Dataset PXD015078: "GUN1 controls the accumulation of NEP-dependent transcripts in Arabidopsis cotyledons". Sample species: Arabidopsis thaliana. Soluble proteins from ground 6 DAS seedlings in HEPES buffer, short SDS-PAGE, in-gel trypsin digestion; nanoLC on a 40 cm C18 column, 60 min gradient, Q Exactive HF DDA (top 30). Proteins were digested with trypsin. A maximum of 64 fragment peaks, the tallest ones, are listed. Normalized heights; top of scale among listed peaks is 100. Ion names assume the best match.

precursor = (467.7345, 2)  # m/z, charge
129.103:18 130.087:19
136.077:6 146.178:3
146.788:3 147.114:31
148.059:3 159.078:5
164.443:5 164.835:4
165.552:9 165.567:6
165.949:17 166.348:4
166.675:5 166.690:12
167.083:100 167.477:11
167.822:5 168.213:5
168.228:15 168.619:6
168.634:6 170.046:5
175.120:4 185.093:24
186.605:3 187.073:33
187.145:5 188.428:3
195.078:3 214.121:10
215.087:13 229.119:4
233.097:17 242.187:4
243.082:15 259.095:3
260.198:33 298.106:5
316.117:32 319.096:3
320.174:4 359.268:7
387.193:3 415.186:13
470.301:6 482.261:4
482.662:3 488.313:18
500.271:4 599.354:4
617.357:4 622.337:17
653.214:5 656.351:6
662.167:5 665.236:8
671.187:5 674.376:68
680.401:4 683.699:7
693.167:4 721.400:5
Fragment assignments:
147.114 y1
260.198 y2
359.268 y3
488.313 y4
617.357 y5
674.376 y6
129.103 y1-H2O
130.087 y1-NH3
242.187 y2-H2O
470.301 y4-H2O
599.354 y5-H2O
243.082 b2-H2O
233.097 a2
298.106 internal-GEE-H2O
316.117 internal-GEE
415.186 internal-GEEV
Matches:
#1 EMGEEVLK [very high]
Modified residues: none
Calculated mass: 933.4477 Da
Error: +7.2 ppm
Share of listed intensity explained: 41%
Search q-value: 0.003
Measured neutral mass: 933.454 Da